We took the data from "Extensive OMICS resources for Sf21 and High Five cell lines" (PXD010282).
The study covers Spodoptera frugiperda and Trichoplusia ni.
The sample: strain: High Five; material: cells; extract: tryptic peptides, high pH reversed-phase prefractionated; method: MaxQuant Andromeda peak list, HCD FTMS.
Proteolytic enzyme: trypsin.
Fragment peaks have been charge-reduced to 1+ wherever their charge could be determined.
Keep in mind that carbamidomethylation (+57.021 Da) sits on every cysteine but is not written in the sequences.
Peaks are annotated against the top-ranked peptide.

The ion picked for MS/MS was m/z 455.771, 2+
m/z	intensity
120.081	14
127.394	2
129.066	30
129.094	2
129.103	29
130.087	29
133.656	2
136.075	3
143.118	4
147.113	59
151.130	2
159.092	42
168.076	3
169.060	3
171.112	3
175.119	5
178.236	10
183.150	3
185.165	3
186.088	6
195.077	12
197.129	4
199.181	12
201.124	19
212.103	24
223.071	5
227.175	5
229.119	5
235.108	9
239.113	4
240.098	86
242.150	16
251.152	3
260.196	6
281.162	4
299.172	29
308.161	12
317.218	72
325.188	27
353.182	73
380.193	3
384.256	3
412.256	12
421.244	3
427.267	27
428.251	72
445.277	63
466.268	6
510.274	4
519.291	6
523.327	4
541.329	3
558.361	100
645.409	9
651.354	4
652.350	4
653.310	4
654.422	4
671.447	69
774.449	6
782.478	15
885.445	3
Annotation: 129.103 y(1)-H2O, 130.087 y(1)-NH3, 143.118 internal-GI-CO, 147.113 y(1), 171.112 internal-GI, 186.088 internal-QG, 199.181 internal-LL-CO, 212.103 a(2), 223.071 b(2)-NH3, 227.175 internal-LL, 240.098 b(2), 242.150 internal-QL, 260.196 y(2), 299.172 internal-LQG, 317.218 y(3), 325.188 a(3), 353.182 b(3), 412.256 internal-LLQG, 427.267 y(4)-H2O, 428.251 y(4)-NH3, 445.277 y(4), 466.268 b(4), 558.361 y(5), 654.422 y(6)-NH3, 671.447 y(6), 782.478 y(7)-NH3
Top candidate: [Glu->pyro-Glu]-EQLLQGIK (75%)
Measured neutral mass: 909.527 Da